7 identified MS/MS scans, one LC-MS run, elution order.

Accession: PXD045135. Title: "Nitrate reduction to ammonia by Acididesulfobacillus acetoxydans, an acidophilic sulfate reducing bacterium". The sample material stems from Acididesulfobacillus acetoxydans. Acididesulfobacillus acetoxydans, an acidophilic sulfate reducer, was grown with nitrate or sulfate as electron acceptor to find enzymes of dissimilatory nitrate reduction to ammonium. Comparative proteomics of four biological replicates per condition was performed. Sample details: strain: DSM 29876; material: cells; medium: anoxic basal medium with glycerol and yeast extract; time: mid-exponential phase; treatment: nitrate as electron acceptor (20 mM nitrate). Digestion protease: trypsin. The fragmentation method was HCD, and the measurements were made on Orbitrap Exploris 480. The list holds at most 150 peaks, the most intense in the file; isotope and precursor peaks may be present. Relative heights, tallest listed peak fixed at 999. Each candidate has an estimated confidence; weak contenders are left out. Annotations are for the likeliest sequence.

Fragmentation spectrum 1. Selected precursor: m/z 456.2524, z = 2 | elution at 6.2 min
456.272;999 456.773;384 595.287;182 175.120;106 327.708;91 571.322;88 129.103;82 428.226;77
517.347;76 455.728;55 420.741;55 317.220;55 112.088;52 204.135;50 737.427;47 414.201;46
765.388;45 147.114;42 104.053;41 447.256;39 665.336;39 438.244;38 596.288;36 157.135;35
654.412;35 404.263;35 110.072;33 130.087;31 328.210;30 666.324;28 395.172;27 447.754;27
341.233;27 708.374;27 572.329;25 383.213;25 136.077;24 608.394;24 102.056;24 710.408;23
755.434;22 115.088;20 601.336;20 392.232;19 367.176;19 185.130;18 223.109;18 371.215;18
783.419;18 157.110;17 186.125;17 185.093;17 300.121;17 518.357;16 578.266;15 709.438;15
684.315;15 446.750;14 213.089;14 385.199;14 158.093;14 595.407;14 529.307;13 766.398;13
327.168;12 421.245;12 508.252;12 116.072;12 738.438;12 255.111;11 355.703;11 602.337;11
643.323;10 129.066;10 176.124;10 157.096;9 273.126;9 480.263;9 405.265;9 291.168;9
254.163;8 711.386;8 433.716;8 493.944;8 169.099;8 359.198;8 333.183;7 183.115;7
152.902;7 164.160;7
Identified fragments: {"147.114": "y1", "204.135": "y2", "317.220": "y3", "529.307": "y5", "254.163": "b2", "383.213": "b3", "480.263": "b4", "595.287": "b5", "708.374": "b6", "765.388": "b7", "129.103": "y1-H2O", "130.087": "y1-NH3", "186.125": "y2-H2O", "578.266": "b5-NH3", "447.256": "prec-H2O++", "102.056": "E immonium", "112.088": "R-NH3 immonium", "447.754": "prec-H2O++ M+1", "596.288": "b5 M+1", "766.398": "b7 M+1"}
Best candidate: RPEPDLGK [99%]

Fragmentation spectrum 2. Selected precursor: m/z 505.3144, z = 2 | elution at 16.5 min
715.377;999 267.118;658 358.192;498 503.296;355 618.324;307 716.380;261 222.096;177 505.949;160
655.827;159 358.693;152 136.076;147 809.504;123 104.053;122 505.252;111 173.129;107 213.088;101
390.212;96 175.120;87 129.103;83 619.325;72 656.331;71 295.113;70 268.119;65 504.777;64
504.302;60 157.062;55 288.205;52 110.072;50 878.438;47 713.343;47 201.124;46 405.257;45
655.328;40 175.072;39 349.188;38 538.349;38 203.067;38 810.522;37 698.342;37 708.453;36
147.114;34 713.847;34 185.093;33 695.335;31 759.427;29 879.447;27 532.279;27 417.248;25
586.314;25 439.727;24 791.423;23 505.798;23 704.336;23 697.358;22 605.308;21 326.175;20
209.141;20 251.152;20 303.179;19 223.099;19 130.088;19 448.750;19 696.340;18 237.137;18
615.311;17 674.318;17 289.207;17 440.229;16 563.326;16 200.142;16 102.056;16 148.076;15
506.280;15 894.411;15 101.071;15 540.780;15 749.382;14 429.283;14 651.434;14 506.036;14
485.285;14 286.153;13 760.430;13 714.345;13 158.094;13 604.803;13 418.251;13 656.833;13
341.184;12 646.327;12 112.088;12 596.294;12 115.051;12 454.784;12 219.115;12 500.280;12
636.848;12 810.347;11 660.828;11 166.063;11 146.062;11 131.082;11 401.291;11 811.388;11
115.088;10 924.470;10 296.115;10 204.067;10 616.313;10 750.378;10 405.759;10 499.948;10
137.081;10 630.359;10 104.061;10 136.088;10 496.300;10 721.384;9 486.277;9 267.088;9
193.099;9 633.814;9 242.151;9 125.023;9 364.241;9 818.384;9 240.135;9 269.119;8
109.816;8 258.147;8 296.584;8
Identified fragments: {"175.120": "y1", "288.205": "y2", "401.291": "y3", "538.349": "y4", "651.434": "y5", "708.453": "y6", "809.504": "y7", "405.257": "y7++", "454.784": "y8++", "201.124": "b2", "158.094": "y1-NH3", "341.184": "b4-H2O", "173.129": "a2", "110.072": "H immonium", "112.088": "R-NH3 immonium", "289.207": "y2 M+1", "405.759": "y7++ M+1"}
Best candidate: TVTGIHILR [90%]
Further peaks fit a co-eluting peptide: MYPDLSQR, charge 2, m/z 505.25; its peaks: b2 295.113, y2 303.179, y3 390.212, y4 503.296, y5 618.324, y6 715.377, y7 878.438

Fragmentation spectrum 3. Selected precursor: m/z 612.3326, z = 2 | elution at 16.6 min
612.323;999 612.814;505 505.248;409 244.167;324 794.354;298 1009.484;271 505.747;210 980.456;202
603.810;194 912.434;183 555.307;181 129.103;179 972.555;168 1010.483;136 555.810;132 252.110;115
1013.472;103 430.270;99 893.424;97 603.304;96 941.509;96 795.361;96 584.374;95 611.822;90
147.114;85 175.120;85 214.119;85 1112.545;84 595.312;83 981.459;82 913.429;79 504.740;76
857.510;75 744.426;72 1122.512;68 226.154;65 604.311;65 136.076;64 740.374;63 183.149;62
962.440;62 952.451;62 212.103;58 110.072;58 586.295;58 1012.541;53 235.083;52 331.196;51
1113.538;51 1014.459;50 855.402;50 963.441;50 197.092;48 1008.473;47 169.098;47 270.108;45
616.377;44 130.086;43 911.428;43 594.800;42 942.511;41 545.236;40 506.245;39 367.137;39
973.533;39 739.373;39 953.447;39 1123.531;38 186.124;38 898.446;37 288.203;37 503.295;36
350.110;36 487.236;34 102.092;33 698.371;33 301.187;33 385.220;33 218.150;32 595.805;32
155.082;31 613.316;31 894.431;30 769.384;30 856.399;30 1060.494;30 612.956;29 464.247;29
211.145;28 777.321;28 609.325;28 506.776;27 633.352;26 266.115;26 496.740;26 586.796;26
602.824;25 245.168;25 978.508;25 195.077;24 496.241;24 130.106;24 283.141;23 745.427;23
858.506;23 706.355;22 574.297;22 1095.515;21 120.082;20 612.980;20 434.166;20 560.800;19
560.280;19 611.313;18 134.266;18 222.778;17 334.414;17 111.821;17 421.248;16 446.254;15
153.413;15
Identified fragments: {"175.120": "y1", "288.203": "y2", "503.295": "y4", "616.377": "y5", "857.510": "y7", "972.555": "y8", "555.307": "y9++", "252.110": "b2", "367.137": "b3", "385.220": "y3-NH3", "235.083": "b2-NH3", "350.110": "b3-NH3", "603.810": "prec-NH3++", "110.072": "H immonium", "555.810": "y9++ M+1", "604.311": "prec-NH3++ M+1"}
Best candidate: NHDLQLTNLR [99%]
Further peaks fit a co-eluting peptide: VNPGDGAFYGPK, charge 2, m/z 611.30; its peaks: y1 147.114, b2 214.119, y2 244.167, y3 301.187, y4 464.247, y7 739.373, y9 911.428, y10 1008.473

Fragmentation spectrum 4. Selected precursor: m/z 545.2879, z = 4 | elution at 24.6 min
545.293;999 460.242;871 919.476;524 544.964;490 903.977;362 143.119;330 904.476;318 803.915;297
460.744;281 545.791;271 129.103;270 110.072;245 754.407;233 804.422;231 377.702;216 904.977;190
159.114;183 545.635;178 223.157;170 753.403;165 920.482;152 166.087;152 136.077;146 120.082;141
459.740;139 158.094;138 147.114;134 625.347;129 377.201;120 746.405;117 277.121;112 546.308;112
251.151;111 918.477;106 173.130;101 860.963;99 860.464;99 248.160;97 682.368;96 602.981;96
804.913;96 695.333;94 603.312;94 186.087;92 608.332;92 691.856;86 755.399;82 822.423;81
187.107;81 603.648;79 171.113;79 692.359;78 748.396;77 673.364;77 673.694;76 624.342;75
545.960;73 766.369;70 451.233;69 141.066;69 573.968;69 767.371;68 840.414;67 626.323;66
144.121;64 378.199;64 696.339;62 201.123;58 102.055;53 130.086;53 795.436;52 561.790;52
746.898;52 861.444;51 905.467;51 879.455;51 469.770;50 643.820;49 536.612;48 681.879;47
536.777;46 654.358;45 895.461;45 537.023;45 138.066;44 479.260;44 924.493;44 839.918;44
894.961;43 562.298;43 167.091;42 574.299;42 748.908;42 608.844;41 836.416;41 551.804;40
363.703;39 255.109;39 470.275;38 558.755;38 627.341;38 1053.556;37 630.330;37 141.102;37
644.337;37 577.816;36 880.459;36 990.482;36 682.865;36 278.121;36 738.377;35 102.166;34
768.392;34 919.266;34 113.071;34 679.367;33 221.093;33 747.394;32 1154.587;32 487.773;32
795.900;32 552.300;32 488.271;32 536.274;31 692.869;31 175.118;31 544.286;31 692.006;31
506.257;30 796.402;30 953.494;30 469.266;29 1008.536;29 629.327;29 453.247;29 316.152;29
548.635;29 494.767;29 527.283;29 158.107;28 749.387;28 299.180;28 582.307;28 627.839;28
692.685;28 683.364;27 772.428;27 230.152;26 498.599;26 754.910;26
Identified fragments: {"147.114": "y1", "487.773": "y7++", "551.804": "y8++", "608.332": "y9++", "681.879": "y10++", "746.405": "y11++", "803.915": "y12++", "536.274": "y12+++", "860.464": "y13++", "573.968": "y13+++", "903.977": "y14++", "602.981": "y14+++", "953.494": "y15++", "186.087": "b2", "795.900": "b14++", "129.103": "y1-H2O", "130.086": "y1-NH3", "479.260": "y7-NH3++", "673.364": "y10-NH3++", "894.961": "y14-H2O++", "255.109": "b3-H2O", "158.094": "a2", "316.152": "internal SLD", "102.055": "E immonium", "120.082": "F immonium", "488.271": "y7++ M+1", "536.612": "y12+++ M+1", "574.299": "y13+++ M+1", "603.312": "y14+++ M+1", "603.648": "y14+++ M+2", "796.402": "b14++ M+1", "804.422": "y12++ M+1", "860.963": "y13++ M+1", "895.461": "y14-H2O++ M+1", "904.476": "y14++ M+1", "904.977": "y14++ M+2"}
Best candidate: NASVSLDEFLQKEEERRK [99%]

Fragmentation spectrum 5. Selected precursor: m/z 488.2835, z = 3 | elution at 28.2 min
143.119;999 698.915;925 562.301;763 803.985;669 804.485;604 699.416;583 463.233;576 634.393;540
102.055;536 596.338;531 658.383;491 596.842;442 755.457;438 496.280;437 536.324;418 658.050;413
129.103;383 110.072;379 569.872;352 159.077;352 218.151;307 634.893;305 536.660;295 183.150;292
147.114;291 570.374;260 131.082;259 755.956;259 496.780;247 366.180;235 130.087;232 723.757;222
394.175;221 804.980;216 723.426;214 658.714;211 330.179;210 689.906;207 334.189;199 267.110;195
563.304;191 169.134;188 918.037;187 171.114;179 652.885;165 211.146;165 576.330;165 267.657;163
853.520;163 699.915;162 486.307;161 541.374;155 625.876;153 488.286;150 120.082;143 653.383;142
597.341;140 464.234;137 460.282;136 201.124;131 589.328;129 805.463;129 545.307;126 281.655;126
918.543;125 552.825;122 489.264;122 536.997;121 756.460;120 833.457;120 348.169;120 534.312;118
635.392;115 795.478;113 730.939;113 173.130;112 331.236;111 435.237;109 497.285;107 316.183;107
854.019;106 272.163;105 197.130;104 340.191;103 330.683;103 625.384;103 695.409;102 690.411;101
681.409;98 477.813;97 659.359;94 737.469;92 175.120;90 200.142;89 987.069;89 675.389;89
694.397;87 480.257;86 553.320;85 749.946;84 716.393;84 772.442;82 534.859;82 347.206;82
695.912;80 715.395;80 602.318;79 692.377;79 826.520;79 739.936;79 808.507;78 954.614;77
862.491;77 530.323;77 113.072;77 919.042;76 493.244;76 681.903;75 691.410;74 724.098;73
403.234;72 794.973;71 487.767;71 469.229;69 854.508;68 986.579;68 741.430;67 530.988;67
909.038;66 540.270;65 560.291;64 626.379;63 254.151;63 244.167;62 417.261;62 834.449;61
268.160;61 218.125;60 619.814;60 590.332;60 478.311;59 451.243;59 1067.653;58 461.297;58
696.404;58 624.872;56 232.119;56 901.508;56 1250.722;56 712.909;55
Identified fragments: {"175.120": "y1", "435.237": "y3", "218.125": "y3++", "496.280": "y8++", "552.825": "y9++", "596.338": "y10++", "652.885": "y11++", "696.404": "y12++", "159.077": "b2", "272.163": "b3", "254.151": "b3-H2O", "131.082": "a2", "244.167": "a3", "120.082": "F immonium", "496.780": "y8++ M+1", "497.285": "y8++ M+2", "596.842": "y10++ M+1", "597.341": "y10++ M+2", "653.383": "y11++ M+1"}
Best candidate: ASISIPGVFRPYR [90%]
Further peaks fit a co-eluting peptide: TGIPVHEVPLEEALKREPLLAK, charge 5, m/z 488.69; its peaks: y1 147.114, y2 218.151, y3 331.236, y5 541.374, y7 826.520, b8 833.457, y8 954.614

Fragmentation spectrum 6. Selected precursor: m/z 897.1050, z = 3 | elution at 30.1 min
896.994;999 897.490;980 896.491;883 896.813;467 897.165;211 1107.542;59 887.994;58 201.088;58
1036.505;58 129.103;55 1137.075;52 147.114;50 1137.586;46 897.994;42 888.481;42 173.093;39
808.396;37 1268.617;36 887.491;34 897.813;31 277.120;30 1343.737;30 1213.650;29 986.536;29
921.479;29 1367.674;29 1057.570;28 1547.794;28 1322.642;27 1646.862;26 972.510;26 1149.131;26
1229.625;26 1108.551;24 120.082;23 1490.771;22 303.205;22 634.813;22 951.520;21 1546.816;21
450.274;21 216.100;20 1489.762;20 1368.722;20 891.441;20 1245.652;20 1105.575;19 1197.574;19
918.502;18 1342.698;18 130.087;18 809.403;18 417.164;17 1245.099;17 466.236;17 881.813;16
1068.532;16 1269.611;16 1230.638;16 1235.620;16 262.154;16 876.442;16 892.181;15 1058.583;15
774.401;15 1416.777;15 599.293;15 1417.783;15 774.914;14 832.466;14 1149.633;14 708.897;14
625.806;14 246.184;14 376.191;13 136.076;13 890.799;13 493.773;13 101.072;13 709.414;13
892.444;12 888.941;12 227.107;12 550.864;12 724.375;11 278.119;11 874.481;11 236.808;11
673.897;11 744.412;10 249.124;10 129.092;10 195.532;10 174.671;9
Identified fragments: {"147.114": "y1", "466.236": "y4", "808.396": "y7", "921.479": "y8", "1036.505": "y9", "1107.542": "y10", "1322.642": "y12", "1137.075": "y21++", "201.088": "b2", "417.164": "b4", "1197.574": "b11", "599.293": "b11++", "1268.617": "b12", "634.813": "b12++", "1367.674": "b13", "129.103": "y1-H2O", "130.087": "y1-NH3", "972.510": "y9-CH4SO", "625.806": "b12-H2O++", "173.093": "a2", "891.441": "prec-NH3+++", "101.072": "Q immonium", "809.403": "y7 M+1", "1108.551": "y10 M+1", "1137.586": "y21++ M+1", "1269.611": "b12 M+1"}
Best candidate: AETDPALDRDIAVSQADIDNLM(+15.99)ATK [90%]
Further peaks fit a co-eluting peptide: EFVATAVRPEEIFGVK, charge 2, m/z 896.49; its peaks: y2 246.184, b2 277.120, y3 303.205, b3 376.191, y4 450.274, b8 874.481, y8 918.502, b11 1229.625

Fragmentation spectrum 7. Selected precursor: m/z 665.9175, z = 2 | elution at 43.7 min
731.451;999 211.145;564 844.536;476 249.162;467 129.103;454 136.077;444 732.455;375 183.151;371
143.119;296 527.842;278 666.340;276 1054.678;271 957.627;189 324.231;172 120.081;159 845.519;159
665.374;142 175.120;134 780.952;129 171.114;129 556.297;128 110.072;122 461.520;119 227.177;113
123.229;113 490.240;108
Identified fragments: {"731.451": "y6", "844.536": "y7", "957.627": "y8", "1054.678": "y9", "527.842": "y9++", "129.103": "y1-H2O", "249.162": "a2", "183.151": "internal PL-CO", "211.145": "internal PL", "227.177": "internal LL", "324.231": "internal PLL", "120.081": "F immonium", "136.077": "Y immonium", "732.455": "y6 M+1"}
Best candidate: LYPLLPLQVFK [90%]